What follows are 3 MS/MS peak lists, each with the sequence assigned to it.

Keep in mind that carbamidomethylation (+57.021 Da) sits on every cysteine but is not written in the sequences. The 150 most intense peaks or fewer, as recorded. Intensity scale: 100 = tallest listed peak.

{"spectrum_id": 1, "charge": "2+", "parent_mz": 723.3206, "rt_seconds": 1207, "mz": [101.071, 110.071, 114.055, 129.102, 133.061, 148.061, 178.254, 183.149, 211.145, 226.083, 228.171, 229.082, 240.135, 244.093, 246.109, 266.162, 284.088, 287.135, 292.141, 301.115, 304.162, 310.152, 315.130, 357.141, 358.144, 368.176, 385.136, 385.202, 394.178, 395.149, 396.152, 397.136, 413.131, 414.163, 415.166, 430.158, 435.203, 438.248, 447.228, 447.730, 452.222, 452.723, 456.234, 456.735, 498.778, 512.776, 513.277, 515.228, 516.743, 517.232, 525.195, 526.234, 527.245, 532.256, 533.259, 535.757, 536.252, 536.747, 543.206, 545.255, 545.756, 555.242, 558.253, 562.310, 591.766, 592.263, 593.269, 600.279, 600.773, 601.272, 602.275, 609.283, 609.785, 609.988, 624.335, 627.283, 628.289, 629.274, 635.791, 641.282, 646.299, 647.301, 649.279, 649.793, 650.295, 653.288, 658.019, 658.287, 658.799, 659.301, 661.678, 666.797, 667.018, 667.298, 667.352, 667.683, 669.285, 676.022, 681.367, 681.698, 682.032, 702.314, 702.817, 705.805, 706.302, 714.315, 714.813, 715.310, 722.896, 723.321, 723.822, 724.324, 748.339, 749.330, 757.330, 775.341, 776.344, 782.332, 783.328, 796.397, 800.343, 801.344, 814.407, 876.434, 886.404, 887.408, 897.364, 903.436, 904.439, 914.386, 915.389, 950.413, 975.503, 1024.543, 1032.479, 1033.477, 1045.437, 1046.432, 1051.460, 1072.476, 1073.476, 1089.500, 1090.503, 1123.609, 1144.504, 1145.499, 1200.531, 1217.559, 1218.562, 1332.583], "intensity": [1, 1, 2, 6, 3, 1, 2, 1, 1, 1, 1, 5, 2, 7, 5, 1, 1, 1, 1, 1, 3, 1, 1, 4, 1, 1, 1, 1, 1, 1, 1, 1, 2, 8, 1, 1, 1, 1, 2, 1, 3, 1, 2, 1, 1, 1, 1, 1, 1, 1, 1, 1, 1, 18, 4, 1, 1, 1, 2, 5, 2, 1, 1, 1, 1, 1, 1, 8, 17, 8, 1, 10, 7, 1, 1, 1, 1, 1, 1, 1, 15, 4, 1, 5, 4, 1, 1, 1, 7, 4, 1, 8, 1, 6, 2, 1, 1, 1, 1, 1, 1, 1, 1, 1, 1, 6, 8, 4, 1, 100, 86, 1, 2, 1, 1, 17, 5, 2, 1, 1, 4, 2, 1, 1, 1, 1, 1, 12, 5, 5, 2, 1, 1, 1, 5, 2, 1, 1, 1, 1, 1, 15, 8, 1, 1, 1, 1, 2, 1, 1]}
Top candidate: [Acetyl]-ADQGEKENPMRE - very high
Fragment ions: y1 148.061 | y2 304.162 | y3 435.203 | y4 532.256 | y5 646.299 | y6 775.341 | y7 903.436 | y7 2+ 452.222 | y8 1032.479 | y8 2+ 516.743 | y9 1089.500 | y9 2+ 545.255 | y10 1217.559 | y10 2+ 609.283 | y11 1332.583 | y11 2+ 666.797 | b1 114.055 | b2 229.082 | b3 357.141 | b4 414.163 | b5 543.206 | b7 800.343 | b8 914.386 | b11 2+ 649.793 | y2-NH3 287.135 | y4-NH3 515.228 | y5-NH3 629.274 | y6-H2O 757.330 | y7-NH3 886.404 | y9-NH3 1072.476 | y9-H2O 2+ 536.252 | y10-NH3 1200.531 | y10-H2O 2+ 600.279 | y10-NH3 2+ 600.773 | y11-NH3 2+ 658.287 | b4-NH3 397.136 | b5-H2O 525.195 | b6-H2O 653.288 | b7-H2O 782.332 | b8-NH3 897.364 | b11-NH3 2+ 641.282 | p-H2O 2+ 714.315 | p-NH3 2+ 714.813 | p 2+ 723.321 | internal-DQ 244.093 | internal-DQG 301.115 | internal-QGE 315.130 | internal-PMR 385.202 | internal-DQGE 430.158 | imm(Q) 101.071 | b3 isotope 358.144 | b4 isotope 415.166 | y7 2+ isotope 452.723 | y4 isotope 533.259 | y9 2+ isotope 545.756 | y10-NH3 2+ isotope 601.272 | y10 2+ isotope 609.785 | y5 isotope 647.301 | b11 2+ isotope 650.295 | y11 2+ isotope 667.298 | p-NH3 2+ isotope 715.310 | p 2+ isotope 723.822 | p 2+ 2nd isotope 724.324 | y6 isotope 776.344 | b7 isotope 801.344 | y7-NH3 isotope 887.408 | y7 isotope 904.439 | b8 isotope 915.389 | y8 isotope 1033.477 | y9-NH3 isotope 1073.476 | y9 isotope 1090.503 | y10 isotope 1218.562

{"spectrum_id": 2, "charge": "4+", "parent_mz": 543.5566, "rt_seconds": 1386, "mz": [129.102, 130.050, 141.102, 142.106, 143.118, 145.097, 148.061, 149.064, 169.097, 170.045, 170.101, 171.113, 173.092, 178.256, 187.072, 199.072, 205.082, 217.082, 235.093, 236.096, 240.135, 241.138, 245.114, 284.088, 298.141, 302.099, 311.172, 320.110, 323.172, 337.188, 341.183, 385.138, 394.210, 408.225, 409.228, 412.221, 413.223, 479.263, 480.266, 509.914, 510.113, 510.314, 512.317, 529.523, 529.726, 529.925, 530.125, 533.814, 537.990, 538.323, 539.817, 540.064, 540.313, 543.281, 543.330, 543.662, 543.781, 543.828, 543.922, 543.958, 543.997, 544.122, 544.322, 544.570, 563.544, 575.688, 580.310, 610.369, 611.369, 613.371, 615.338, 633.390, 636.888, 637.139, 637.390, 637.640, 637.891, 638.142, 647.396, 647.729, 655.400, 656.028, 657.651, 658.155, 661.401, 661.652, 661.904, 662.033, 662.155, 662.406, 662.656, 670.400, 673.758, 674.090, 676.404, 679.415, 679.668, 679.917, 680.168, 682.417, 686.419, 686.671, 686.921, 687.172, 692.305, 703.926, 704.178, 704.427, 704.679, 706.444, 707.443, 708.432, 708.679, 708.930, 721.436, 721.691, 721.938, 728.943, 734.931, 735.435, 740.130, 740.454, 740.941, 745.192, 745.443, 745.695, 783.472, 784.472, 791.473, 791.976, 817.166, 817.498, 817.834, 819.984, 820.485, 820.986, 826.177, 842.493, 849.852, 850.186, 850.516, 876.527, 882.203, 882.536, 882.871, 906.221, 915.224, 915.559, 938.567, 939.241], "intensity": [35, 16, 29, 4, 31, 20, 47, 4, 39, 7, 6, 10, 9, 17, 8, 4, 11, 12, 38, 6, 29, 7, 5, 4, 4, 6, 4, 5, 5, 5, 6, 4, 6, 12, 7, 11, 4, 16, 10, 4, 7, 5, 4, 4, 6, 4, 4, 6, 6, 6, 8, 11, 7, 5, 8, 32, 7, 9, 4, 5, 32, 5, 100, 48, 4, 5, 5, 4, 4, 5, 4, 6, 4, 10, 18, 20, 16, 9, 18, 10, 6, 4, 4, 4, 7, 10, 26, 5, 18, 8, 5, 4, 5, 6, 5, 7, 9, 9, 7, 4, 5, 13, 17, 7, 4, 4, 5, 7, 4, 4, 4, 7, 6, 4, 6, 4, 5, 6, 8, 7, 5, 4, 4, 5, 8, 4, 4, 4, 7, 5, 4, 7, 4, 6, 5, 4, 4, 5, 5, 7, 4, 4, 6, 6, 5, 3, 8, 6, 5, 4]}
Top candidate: AVGNIKVTKSPQKSTVLTNGE - high
Fragment ions: y1 148.061 | y2 205.082 | b2 171.113 | b7 682.417 | b8 783.472 | b13 2+ 676.404 | b16 2+ 819.984 | b17 2+ 876.527 | y1-H2O 130.050 | y2-H2O 187.072 | y3-NH3 302.099 | b11-NH3 2+ 539.817 | a2 143.118 | y1 isotope 149.064 | b8 isotope 784.472 | b16 2+ isotope 820.485 | b16 2+ 2nd isotope 820.986

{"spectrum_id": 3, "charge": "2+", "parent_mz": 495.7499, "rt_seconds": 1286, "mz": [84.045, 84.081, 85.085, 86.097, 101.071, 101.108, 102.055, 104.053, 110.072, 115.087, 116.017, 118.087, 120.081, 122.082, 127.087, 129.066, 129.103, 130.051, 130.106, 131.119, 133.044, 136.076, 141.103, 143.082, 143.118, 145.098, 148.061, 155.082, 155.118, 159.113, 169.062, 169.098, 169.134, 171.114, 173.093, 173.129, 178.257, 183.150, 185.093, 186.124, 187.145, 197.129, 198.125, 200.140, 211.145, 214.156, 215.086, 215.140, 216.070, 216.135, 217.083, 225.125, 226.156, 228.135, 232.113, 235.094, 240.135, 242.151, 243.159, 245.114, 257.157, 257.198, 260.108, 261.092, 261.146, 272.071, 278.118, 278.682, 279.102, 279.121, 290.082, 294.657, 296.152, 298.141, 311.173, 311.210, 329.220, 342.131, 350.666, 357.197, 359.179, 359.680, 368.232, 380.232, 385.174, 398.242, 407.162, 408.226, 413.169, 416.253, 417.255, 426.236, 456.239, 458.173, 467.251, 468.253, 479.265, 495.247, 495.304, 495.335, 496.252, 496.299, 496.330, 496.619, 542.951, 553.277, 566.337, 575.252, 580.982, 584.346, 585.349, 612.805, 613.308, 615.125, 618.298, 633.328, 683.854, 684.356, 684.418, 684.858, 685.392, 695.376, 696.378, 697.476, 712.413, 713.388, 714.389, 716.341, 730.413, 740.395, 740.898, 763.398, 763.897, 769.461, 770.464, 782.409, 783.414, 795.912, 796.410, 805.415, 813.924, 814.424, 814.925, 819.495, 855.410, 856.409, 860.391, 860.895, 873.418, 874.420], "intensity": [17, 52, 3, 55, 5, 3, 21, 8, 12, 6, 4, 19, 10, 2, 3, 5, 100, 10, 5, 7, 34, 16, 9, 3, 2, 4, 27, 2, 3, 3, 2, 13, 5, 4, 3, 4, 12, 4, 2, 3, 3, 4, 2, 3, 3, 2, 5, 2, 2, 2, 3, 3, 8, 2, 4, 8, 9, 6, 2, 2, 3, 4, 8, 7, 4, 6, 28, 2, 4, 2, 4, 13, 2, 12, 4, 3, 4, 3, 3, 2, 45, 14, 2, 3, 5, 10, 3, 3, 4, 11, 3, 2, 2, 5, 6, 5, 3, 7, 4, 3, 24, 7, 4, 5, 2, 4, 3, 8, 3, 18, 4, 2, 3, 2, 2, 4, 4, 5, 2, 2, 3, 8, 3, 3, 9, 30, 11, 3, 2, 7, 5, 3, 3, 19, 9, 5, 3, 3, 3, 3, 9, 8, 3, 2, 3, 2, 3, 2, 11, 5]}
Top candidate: KSLSPAECV - very high
Fragment ions: y1 118.087 | y2 278.118 | y3 407.162 | y5 575.252 | b2 216.135 | b3 329.220 | b4 416.253 | b5 2+ 257.157 | b6 584.346 | b7 713.388 | b7 2+ 357.197 | b8 873.418 | y2-H2O 260.108 | b2-H2O 198.125 | b3-H2O 311.210 | b4-H2O 398.242 | b6-H2O 566.337 | b7-H2O 695.376 | b8-H2O 855.410 | a1 101.108 | a7 685.392 | internal-PAE 298.141 | internal-SPAE 385.174 | internal-PAEC 458.173 | imm(E-H2O) 84.045 | imm(K-NH3) 84.081 | imm(L/I) 86.097 | imm(E) 102.055 | imm(C(cam)) 133.044 | imm(K-NH3) isotope 85.085 | y2 isotope 279.121 | b4 isotope 417.255 | b6 isotope 585.349 | b7-H2O isotope 696.378 | b7 isotope 714.389 | b8-H2O isotope 856.409 | b8 isotope 874.420

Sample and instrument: Sample source (organism): Homo sapiens. The study examines how ACAD10 and ACAD11 metabolize 4-hydroxy fatty acids and how ACAD10 is internally cleaved during maturation. This dataset contains proteomic analysis of HA-tagged ACAD10 pulled down from HepG2 cells, used to map the internal cleavage site of ACAD10 by searching with trypsin or GluC (semi-specific) digestion settings. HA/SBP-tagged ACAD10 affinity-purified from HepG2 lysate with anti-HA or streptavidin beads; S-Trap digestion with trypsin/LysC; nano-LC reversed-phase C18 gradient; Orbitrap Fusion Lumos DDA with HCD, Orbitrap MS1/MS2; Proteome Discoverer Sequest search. Sample conditions: material: cell lysate affinity pull-down; extract: anti-HA pull-down. Protein digestion was performed with Glu-C. Fragmentation: HCD; instrument: Orbitrap Fusion Lumos.